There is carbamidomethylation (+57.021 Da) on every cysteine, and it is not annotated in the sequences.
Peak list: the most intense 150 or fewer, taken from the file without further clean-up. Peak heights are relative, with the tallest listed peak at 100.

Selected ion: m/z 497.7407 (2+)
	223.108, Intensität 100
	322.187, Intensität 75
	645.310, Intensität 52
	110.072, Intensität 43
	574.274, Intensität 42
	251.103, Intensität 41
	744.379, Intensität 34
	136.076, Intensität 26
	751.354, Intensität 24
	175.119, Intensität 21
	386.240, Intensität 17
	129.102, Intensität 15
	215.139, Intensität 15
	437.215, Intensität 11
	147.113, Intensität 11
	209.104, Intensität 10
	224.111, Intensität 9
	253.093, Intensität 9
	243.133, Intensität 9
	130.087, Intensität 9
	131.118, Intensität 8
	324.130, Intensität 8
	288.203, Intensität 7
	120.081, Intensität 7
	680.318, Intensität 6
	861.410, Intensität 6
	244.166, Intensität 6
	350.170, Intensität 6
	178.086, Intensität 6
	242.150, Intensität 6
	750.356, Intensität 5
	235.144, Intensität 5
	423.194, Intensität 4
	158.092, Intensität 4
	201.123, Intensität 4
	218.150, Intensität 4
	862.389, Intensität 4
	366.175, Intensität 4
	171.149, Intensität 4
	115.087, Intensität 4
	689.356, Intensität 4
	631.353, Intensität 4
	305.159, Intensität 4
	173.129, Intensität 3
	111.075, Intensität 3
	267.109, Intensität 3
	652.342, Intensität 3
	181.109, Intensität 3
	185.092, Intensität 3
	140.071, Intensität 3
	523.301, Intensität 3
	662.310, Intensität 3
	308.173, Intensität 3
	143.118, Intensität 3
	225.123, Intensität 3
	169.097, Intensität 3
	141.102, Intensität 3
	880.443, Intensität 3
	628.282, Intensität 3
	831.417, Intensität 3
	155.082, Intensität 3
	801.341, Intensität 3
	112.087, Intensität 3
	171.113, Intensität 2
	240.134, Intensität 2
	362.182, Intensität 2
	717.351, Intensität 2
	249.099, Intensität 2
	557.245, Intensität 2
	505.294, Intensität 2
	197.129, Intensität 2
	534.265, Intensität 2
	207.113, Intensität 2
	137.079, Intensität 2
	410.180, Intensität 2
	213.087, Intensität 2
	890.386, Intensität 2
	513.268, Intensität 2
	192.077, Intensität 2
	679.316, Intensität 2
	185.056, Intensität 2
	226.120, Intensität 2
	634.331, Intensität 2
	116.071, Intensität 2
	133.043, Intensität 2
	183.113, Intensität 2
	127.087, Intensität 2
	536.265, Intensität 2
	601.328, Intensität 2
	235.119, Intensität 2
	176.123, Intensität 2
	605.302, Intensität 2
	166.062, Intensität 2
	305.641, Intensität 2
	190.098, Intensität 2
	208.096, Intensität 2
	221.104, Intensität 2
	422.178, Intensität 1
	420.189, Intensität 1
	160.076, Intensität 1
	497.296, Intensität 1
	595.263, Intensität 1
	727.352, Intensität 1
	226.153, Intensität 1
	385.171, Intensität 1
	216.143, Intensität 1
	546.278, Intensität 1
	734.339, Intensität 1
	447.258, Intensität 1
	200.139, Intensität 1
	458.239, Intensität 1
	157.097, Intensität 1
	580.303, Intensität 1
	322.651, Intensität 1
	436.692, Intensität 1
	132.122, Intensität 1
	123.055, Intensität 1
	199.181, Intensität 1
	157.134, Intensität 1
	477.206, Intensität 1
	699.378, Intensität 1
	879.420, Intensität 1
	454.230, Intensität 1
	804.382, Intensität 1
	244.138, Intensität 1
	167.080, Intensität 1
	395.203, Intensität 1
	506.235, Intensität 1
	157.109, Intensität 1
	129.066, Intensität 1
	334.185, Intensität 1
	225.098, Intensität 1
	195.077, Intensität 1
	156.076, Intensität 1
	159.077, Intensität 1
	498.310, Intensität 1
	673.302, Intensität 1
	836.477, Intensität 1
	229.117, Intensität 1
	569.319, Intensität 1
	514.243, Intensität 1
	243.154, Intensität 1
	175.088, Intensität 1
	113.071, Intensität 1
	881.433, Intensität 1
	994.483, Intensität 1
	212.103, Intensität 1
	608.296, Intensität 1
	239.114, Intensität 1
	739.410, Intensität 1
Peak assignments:
H immonium	110.072
H immonium isotope	111.075
R-NH3 immonium	112.087
F immonium	120.081
Y immonium	136.076
Y immonium isotope	137.079
VA-CO internal	143.118
y1-H2O	157.109
y1-NH3	158.092
VA internal	171.113
y1	175.119
y1 isotope	176.123
AH-CO internal	181.109
AH internal	209.104
a2	223.108
a2 isotope	224.111
HD-CO internal	225.098
b2	251.103
HD internal	253.093
y2-NH3	305.159
VAH internal	308.173
y2	322.187
AHD internal	324.130
b3	350.170
y3-NH3	420.189
y3	437.215
y4-NH3	557.245
y4	574.274
y5-NH3	628.282
y5	645.310
y6-NH3	727.352
y6	744.379
Possible identities:
1. SYVAHDFR (confident)
PTMs: none
Monoisotopic mass: 993.4668 Da
Precursor error: +0.0 ppm
Bonds covered: 6 of 7
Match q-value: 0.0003
Neutral mass: 993.467 Da

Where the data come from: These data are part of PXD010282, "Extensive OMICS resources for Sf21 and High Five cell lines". Organisms in this study: Spodoptera frugiperda and Trichoplusia ni. The sample: strain: Sf21; material: cells; extract: tryptic peptides, high pH reversed-phase prefractionated; method: MaxQuant Andromeda peak list, HCD FTMS. Peptides were generated by digestion with trypsin. Processing: isotope clusters collapsed and converted to charge 1; other peaks left as measured.